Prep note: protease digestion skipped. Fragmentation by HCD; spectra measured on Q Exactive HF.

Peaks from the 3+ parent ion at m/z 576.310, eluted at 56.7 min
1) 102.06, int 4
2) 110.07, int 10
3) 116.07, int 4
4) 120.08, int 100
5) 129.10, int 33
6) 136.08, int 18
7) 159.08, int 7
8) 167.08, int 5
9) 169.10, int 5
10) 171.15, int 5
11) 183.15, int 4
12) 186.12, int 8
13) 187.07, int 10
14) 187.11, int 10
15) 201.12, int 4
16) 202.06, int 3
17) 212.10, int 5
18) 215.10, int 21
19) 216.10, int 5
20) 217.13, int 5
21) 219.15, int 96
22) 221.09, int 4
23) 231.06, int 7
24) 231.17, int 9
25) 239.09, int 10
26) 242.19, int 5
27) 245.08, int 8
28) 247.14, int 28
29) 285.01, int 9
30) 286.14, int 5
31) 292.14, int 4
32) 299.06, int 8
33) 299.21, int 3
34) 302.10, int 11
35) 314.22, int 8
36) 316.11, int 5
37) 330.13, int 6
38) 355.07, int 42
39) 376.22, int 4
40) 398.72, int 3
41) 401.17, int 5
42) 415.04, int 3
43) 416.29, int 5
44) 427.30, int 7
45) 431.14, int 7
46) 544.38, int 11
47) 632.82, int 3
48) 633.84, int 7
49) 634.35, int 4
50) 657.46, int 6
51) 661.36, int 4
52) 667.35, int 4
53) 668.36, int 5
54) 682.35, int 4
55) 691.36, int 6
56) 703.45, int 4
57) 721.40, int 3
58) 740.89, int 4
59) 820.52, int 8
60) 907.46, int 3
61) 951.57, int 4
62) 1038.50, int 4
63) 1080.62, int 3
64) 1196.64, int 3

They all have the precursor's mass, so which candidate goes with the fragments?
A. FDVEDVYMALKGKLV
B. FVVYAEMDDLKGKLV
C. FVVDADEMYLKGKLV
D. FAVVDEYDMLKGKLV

C

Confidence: confident
Annotated peaks:
m/z 102.06: immonium E
m/z 120.08: immonium F
m/z 136.08: immonium Y
m/z 159.08: internal-DA-CO
m/z 186.12: internal-KG
m/z 187.07: internal-DA
m/z 187.11: internal-VD-CO
m/z 215.10: internal-VD
m/z 219.15: a2
m/z 231.17: y2
m/z 242.19: internal-LK
m/z 245.08: internal-DE
m/z 247.14: b2
m/z 286.14: internal-VDA
m/z 299.21: internal-LKG
m/z 302.10: internal-DAD
m/z 314.22: internal-KGK
m/z 316.11: internal-ADE
m/z 401.17: internal-VDAD
m/z 416.29: y4
m/z 427.30: internal-LKGK
m/z 431.14: internal-DADE
m/z 544.38: y5
m/z 633.84: y11 2+
m/z 657.46: y6
m/z 682.35: y12-H2O 2+
m/z 691.36: y12 2+
m/z 740.89: y13 2+
m/z 820.52: y7
m/z 951.57: y8
m/z 1080.62: y9